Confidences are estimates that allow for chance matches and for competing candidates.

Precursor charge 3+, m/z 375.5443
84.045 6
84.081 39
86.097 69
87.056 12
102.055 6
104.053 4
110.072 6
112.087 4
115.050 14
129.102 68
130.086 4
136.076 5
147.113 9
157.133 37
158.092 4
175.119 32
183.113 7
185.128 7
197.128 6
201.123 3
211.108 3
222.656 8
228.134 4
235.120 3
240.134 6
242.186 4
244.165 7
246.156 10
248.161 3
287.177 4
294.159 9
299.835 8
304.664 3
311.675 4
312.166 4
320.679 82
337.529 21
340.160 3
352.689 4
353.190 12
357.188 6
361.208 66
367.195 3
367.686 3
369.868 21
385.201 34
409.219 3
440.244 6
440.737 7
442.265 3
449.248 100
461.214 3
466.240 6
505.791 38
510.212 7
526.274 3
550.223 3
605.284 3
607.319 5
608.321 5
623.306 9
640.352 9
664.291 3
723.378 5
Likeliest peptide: (carb)-ALKEPPRDR
Probability correct: 60%
Not ruled out: another sequence or form, 40%
Fragment matches: 84.045 = imm(E-H2O) | 84.081 = imm(K-NH3) | 86.097 = imm(L/I) | 87.056 = a1 | 102.055 = imm(E) | 112.087 = imm(R-NH3) | 115.050 = b1 | 158.092 = y1-NH3 | 175.119 = y1 | 228.134 = b2 | 242.186 = internal LK | 299.835 = y7(3+) | 311.675 = y5-H2O(2+) | 312.166 = y5-NH3(2+) | 320.679 = y5(2+) | 337.529 = y8(3+) | 369.868 = p-NH3(3+) | 385.201 = y6(2+) | 440.244 = y7-H2O(2+) | 440.737 = y7-NH3(2+) | 449.248 = y7(2+) | 466.240 = internal PPRD | 505.791 = y8(2+) | 526.274 = y4-NH3 | 640.352 = y5

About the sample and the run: The sample was sourced from Homo sapiens. Enzyme used for proteolysis: trypsin. Fragmentation was carried out by HCD, with Q Exactive as the instrument.